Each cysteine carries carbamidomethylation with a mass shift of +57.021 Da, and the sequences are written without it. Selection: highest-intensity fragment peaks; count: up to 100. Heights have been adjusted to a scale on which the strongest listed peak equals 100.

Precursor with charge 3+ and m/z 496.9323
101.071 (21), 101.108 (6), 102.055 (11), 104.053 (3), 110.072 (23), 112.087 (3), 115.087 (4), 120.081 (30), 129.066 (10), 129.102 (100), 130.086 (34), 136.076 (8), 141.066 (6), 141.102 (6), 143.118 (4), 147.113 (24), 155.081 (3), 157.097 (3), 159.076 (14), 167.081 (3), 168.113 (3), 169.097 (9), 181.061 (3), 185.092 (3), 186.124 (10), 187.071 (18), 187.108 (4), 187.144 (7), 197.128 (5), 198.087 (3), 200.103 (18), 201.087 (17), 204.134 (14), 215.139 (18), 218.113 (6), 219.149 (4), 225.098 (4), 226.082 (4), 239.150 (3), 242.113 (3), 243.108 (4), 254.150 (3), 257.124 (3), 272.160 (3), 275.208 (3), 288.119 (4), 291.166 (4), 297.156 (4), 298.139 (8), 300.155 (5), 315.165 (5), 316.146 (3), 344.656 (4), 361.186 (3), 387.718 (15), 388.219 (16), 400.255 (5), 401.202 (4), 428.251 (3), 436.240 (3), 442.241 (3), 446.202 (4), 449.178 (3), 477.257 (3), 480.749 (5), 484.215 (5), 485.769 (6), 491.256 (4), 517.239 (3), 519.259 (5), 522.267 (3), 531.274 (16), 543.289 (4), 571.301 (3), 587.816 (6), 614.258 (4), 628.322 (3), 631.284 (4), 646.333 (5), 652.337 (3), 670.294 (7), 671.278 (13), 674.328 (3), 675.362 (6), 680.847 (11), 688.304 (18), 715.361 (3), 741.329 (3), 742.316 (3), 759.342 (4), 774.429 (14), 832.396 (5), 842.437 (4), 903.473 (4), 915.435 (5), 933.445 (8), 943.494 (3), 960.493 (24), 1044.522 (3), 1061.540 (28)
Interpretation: KGEITGEVRMPSGK (0.65) / KGELTGEVRMPSGK (0.35)
Fragment ions for the first candidate:
y1	147.113
y2	204.134
y3	291.166
y4	388.219
y5	519.259
y6	675.362
y7	774.429
y7 2+	387.718
y8	903.473
y9	960.493
y9 2+	480.749
y10	1061.540
y10 2+	531.274
y11 2+	587.816
y12 2+	652.337
y13 2+	680.847
b2	186.124
b3	315.165
b4	428.251
b7	715.361
b9 2+	485.769
y1-H2O	129.102
y1-NH3	130.086
y2-NH3	187.108
y10-NH3	1044.522
y10-H2O 2+	522.267
b2-H2O	168.113
b2-NH3	169.097
b3-H2O	297.156
b3-NH3	298.139
b9-NH3 2+	477.257
a1	101.108
a4	400.255
p-NH3 3+	491.256
int(PSG)	242.113
int(ITG-H2O)	254.150
int(ITG)	272.160
int(TGE)	288.119
int(GEI)	300.155
int(GEIT)	401.202
int(GEVR)	442.241
E immonium	102.055
M immonium	104.053
R-NH3 immonium	112.087

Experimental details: Sample organism: Mus musculus. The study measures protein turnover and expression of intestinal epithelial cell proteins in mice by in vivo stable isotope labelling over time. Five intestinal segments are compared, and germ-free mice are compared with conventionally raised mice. Conditions of this sample: fraction: SAX fraction pH 11. Enzyme used for proteolysis: trypsin. Spectra were acquired by HCD fragmentation.